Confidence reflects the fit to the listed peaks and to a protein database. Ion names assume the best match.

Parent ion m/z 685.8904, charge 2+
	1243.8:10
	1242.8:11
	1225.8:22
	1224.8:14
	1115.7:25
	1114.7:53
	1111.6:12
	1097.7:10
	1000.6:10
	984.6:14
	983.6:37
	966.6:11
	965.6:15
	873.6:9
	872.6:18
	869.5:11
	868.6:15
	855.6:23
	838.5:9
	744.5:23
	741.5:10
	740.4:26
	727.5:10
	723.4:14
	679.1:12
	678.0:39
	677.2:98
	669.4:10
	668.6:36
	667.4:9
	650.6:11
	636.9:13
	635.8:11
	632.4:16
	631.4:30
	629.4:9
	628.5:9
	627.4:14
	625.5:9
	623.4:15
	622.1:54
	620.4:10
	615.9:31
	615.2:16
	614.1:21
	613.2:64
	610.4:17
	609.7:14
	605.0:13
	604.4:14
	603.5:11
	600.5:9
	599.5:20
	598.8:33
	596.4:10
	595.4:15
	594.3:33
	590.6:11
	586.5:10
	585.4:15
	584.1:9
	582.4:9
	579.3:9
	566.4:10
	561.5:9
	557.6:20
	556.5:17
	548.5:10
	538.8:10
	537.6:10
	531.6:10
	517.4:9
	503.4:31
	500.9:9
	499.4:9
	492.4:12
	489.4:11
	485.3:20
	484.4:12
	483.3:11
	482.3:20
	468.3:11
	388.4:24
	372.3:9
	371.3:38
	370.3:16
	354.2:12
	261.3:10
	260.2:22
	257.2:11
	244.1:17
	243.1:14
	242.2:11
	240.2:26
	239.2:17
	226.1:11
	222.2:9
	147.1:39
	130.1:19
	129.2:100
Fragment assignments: 129.2 [y1-H2O], 147.1 [y1], 239.2 [b2-H2O], 240.2 [b2-NH3], 242.2 [y2-H2O], 257.2 [b2], 260.2 [y2], 354.2 [b3-NH3], 370.3 [y3-H2O], 371.3 [b3], 372.3 [b3 13C], 388.4 [y3], 482.3 [b4-NH3], 485.3 [y4-H2O], 499.4 [b4], 500.9 [y8^2+], 503.4 [y4], 610.4 [b5-NH3], 613.2 [b10^2+ or y10-H2O^2+], 622.1 [y10^2+], 627.4 [b5], 631.4 [y5], 632.4 [y5 13C], 677.2 [precursor-H2O^2+], 723.4 [b6-NH3], 727.5 [y6-NH3], 740.4 [b6], 741.5 [b6 13C], 744.5 [y6], 855.6 [y7-NH3], 868.6 [b7], 872.6 [y7], 873.6 [y7 13C], 965.6 [b8-H2O], 966.6 [b8-H2O 13C], 983.6 [b8], 984.6 [b8 13C], 1000.6 [y8], 1097.7 [y9-NH3], 1111.6 [b9], 1114.7 [y9], 1115.7 [y9 13C], 1224.8 [b10], 1242.8 [y10], 1243.8 [y10 13C]
Possible peptides:
* KQNQQLKDQLK (confidence 99%)
Chemical formula: C58H103N19O19
Calculated mass: 1369.7678 Da
Cleavages seen: 10 of 10
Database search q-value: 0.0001
Taxon: Exaiptasia diaphana
Observed mass: 1369.766 Da
Stretches of unproven order: none

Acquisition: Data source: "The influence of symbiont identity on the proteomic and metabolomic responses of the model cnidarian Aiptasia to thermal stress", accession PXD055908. The sample analysed here came from Exaiptasia diaphana. The study asks how the identity of the dinoflagellate symbiont (native Breviolum minutum versus non-native Symbiodinium microadriaticum or Durusdinium trenchii) shapes the host proteome and metabolome response of the anemone Aiptasia to heat stress. Inoculated anemones were kept at control temperature or ramped to 32 °C, with 5 replicate jars per symbiont and temperature, and the host fraction was analysed. The sample: material: host tissue fraction (symbionts removed). The protease used was trypsin. The spectra come from Orbitrap Fusion Lumos, and fragmentation was by HCD. Fragment masses are of low resolution, good to about 0.5 m/z.